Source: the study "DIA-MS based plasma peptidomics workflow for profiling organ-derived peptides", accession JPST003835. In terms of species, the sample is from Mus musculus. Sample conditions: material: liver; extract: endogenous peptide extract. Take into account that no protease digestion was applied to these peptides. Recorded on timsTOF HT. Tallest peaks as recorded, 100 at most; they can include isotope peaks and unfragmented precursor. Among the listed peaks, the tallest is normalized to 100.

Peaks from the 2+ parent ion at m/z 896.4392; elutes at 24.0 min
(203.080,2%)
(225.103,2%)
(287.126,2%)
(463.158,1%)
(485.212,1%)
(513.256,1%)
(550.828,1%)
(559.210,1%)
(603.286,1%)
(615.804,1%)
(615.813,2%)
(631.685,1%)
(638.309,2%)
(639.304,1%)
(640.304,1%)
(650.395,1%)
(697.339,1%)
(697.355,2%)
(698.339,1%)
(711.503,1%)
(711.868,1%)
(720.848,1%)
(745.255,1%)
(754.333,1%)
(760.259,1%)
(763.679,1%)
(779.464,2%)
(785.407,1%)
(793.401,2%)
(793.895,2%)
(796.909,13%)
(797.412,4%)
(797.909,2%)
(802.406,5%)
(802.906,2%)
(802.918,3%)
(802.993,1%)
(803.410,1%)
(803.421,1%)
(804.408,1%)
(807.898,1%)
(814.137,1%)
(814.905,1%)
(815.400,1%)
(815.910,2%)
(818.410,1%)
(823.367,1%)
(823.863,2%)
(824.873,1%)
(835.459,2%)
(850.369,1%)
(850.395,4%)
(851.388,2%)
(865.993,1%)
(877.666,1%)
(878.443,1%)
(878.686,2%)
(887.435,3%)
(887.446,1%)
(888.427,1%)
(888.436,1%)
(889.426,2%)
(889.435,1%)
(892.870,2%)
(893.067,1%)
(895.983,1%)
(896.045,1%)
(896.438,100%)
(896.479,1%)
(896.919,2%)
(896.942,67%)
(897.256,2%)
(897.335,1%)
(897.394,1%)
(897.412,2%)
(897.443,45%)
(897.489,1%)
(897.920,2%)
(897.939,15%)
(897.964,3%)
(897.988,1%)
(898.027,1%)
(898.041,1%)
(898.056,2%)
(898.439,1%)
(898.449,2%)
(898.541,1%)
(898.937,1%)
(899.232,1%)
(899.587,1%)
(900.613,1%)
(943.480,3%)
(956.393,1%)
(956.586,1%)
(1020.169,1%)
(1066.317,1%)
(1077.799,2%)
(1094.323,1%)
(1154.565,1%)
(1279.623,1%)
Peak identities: {"638.31": "y4", "850.40": "y6 +PD", "1279.62": "y10", "640.30": "y10^2", "697.34": "y11^2 +N", "802.41": "y13^2 +PI", "513.26": "b5", "1154.57": "b11", "603.29": "y9-17^2", "793.40": "y13-18^2", "793.90": "y13-17^2", "796.91": "b14-18^2", "887.44": "precursor-18^2", "896.44": "precursor^2", "797.41": "b14-18^2 M+1", "797.91": "b14-18^2 M+2", "802.91": "y13^2 M+1", "803.41": "y13^2 M+2", "896.94": "precursor^2 M+1"}
Plausible peptides:
1. GMPINGPFKPDHYRY [99%]
Formula: C83H118N22O21S | Mass error: +4.2 ppm | Backbone bonds with an ion: 5 of 14 | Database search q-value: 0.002 | Observed mass: 1790.864 Da